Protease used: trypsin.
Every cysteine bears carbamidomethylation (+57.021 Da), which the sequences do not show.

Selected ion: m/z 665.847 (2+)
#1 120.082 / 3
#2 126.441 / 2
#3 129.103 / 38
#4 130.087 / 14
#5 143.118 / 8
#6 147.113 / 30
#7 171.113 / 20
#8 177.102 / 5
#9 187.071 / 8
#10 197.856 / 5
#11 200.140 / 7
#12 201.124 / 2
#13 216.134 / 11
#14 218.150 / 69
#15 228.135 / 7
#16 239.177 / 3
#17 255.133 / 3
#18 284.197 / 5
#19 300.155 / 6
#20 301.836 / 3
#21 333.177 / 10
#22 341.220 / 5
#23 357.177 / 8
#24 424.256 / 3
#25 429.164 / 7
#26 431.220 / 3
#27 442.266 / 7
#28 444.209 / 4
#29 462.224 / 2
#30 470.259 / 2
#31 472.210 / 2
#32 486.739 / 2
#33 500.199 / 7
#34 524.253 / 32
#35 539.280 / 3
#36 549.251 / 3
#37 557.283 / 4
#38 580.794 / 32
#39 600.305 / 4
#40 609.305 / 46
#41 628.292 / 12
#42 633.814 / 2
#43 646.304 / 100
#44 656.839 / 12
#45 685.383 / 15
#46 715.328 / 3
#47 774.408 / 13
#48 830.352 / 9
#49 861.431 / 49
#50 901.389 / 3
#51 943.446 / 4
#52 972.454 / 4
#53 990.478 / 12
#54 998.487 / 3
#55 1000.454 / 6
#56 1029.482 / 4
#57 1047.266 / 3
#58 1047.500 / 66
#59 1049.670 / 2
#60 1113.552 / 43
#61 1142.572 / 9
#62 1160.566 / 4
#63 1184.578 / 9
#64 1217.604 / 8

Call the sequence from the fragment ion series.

Neutral mass 1329.679 Da (precursor m/z 665.847, 2+).

Beginning at water plus a proton (19.018), read the y ions from the C-terminus:
y1 147.113: +128.095 = K
y2 218.150: +71.037 = A
y3 333.177: +115.027 = D
y4 462.224: +129.047 = E
y5 549.251: +87.027 = S
y6 646.304: +97.053 = P
y7 774.408: +128.104 = K
y8 861.431: +87.023 = S
y9 990.478: +129.047 = E
y10 1047.500: +57.022 = G
y11 1160.566: +113.066 = L/I
y12 1217.604: +57.038 = G
From the last y ion to the intact peptide (MH+): 113.08 = L/I

The b ions, taken from the N-terminus, build up from a proton (1.007):
b2 171.113: +170.106 = maybe A + V, or G + L/I; order not shown
b3 284.197: +113.084 = L/I
b4 341.220: +57.023 = G
b5 470.259: +129.039 = E
b7 685.383: +215.124 = maybe K + S; order not shown
b ion 1113.552: +428.169 = a stretch of undetermined residues
b ion 1184.578: +71.026 = A
From the final b ion to the whole peptide (MH+ minus water): 128.10 = K

LGLGESKPSEDAK, calculated mass 1329.678 Da, is the peptide that was matched. The masses do not tell L from I, so that choice is not read from the ladders.

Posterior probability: 99%
Ion assignments: 129.103: y1-H2O+, 130.087: y1-NH3+, 143.118: a2+, 147.113: y1+, 171.113: b2+, 187.071: int GE, 200.140: y2-H2O+, 201.124: y2-NH3+, 216.134: int SK, 218.150: y2+, 228.135: int GLG, 284.197: b3+, 300.155: int LGE, 333.177: y3+, 341.220: b4+, 357.177: int GLGE, 429.164: int PSED, 431.220: y8++, 442.266: a5+, 444.209: y4-H2O+, 462.224: y4+, 470.259: b5+, 486.739: y9-H2O++, 500.199: int PSEDA, 524.253: y10++, 539.280: b6-H2O+, 549.251: y5+, 580.794: y11++, 600.305: y12-H2O++, 609.305: y12++, 628.292: y6-H2O+, 646.304: y6+, 656.839: prec-H2O++, 685.383: b7+, 774.408: y7+, 861.431: y8+, 972.454: y9-H2O+, 990.478: y9+, 1029.482: y10-H2O+, 1047.500: y10+, 1113.552: b11+, 1142.572: y11-H2O+, 1160.566: y11+, 1184.578: b12+, 1217.604: y12+